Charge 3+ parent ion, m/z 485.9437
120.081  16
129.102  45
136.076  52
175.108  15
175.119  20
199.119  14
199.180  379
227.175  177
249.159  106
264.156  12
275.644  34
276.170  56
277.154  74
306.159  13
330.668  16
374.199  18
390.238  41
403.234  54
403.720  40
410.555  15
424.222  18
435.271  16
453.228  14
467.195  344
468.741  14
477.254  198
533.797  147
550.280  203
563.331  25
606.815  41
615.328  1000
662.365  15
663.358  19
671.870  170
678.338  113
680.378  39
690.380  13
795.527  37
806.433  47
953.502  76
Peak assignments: 175.119 -> y1, 306.159 -> y2, 453.228 -> y3, 550.280 -> y4, 275.644 -> y4++, 678.338 -> y5, 806.433 -> y6, 403.720 -> y6++, 953.502 -> y7, 477.254 -> y7++, 533.797 -> y8++, 615.328 -> y9++, 410.555 -> y9+++, 671.870 -> y10++, 227.175 -> b2, 390.238 -> b3, 468.741 -> y7-NH3++, 606.815 -> y9-NH3++, 663.358 -> y10-NH3++, 199.180 -> a2, 249.159 -> int(LY-CO), 276.170 -> int(FK), 277.154 -> int(LY), 424.222 -> int(YIF), 120.081 -> F immonium, 136.076 -> Y immonium
Peptide: LLYIFKQPFMR (secure)
PTMs: none; Monoisotopic mass: 1454.8108 Da; Precursor error: -1.1 ppm; Explained intensity: 82%; Neutral mass: 1454.809 Da

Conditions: Conditions of this sample: run type: standard. Which fragmentation method? HCD. Origin: chemical peptide synthesis.